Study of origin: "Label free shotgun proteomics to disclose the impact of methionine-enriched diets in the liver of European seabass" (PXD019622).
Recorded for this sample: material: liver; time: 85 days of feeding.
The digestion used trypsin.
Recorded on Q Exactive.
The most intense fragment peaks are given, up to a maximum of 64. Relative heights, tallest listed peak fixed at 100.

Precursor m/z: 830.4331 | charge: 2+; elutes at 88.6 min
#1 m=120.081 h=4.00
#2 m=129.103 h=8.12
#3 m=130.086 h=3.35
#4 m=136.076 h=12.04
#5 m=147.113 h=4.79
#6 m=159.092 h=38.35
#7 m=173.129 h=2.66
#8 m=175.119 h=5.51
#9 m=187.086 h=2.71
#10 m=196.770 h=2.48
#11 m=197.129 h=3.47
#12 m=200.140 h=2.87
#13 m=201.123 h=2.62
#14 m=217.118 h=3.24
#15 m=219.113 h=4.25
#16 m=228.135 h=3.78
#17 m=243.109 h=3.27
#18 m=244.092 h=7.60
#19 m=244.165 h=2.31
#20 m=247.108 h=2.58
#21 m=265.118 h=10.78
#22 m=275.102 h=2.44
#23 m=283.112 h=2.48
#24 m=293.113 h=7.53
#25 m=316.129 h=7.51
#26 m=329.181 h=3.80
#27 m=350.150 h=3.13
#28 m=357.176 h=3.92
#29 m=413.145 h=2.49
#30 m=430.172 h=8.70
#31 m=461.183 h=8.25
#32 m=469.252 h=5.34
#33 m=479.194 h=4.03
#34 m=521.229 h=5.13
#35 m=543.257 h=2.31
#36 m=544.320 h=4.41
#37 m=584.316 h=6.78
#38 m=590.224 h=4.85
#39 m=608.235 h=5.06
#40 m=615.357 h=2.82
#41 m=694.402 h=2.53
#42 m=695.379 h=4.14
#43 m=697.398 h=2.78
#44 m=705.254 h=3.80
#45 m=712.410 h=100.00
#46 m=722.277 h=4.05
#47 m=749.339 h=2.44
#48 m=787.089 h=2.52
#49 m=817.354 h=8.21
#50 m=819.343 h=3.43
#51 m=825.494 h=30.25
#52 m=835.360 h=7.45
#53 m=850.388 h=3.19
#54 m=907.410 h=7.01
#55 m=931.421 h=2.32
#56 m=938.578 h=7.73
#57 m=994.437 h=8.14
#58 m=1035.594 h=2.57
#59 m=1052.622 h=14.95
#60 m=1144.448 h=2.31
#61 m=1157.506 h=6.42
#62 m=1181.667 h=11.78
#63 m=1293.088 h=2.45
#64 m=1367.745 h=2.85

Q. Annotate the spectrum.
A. [(147.113, "y1 +K"), (244.165, "y2 +P"), (544.320, "y5 +SGR"), (615.357, "y6 +A"), (712.410, "y7 +P"), (825.494, "y8 +L"), (938.578, "y9 +L"), (1052.622, "y10 +N"), (1181.667, "y11 +E"), (1367.745, "y12 +W"), (293.113, "b2 +EY"), (479.194, "b3 +W"), (608.235, "b4 +E"), (722.277, "b5 +N"), (835.360, "b6 +L"), (129.103, "y1-H2O"), (130.086, "y1-NH3"), (694.402, "y7-H2O"), (695.379, "y7-NH3"), (1035.594, "y10-NH3"), (275.102, "b2-H2O"), (461.183, "b3-H2O"), (590.224, "b4-H2O"), (705.254, "b5-NH3"), (817.354, "b6-H2O"), (931.421, "b7-NH3"), (265.118, "a2"), (200.140, "internal-NL-CO"), (228.135, "internal-NL"), (244.092, "internal-EN"), (316.129, "internal-WE"), (350.150, "internal-YW"), (357.176, "internal-ENL"), (430.172, "internal-WEN"), (469.252, "internal-PASGR"), (543.257, "internal-WENL"), (136.076, "imm Y"), (159.092, "imm W")]

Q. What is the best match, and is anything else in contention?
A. EYWENLLPASGRPK
ID confidence: fairly confident, 90%

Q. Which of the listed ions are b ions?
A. b2, b3, b4, b5 and b6.

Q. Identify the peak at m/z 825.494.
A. Assignment for m/z 825.494: y8, i.e. the last 8 residues (LPASGRPK), charge 1+.